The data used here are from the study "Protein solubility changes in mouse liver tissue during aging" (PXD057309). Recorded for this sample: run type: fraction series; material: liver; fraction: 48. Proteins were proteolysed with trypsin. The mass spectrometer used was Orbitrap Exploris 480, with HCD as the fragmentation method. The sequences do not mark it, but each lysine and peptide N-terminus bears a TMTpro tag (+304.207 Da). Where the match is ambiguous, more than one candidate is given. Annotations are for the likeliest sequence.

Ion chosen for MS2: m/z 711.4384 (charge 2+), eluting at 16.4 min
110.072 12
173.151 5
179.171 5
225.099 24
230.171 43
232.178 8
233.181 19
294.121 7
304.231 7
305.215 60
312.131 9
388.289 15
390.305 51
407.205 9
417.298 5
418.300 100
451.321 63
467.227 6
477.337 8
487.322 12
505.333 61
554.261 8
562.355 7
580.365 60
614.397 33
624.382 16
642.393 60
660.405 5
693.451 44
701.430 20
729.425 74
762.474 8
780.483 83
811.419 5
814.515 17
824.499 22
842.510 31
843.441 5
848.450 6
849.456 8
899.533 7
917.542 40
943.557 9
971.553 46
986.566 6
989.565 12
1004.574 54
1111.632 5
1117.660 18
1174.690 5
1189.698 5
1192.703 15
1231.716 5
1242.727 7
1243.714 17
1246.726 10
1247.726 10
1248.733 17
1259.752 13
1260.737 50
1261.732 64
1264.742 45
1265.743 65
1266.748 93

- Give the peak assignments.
  Imm-H	110.072
int(SH)	225.099
int(SHS-H2O)	294.121
whole tag	305.215
int(SHS)	312.131
a1	390.305
b1	418.300
y1	451.321
int(HSIE)	467.227
a2	477.337
b2-H2O	487.322
b2	505.333
y2-H2O	562.355
y2	580.365
a3	614.397
b3-H2O	624.382
b3	642.393
y3	693.451
a4	701.430
b4	729.425
y4-H2O	762.474
y4	780.483
a5	814.515
b5-H2O	824.499
b5	842.510
y5-H2O	899.533
y5	917.542
a6	943.557
b6	971.553
y6-H2O	986.566
y6	1004.574

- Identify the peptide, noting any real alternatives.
  LSHSIEK (99%)

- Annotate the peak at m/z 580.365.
  For m/z 580.365, the assignment is y2: the last 2 residues (EK), charge 1+.

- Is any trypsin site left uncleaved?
  Missed cleavages: none.

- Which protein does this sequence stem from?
  Retinol dehydrogenase 7 (Rdh7, O88451), residues 218 to 224.

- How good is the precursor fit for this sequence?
  By calculation the m/z is 711.4340, which means an error of +6.1 ppm.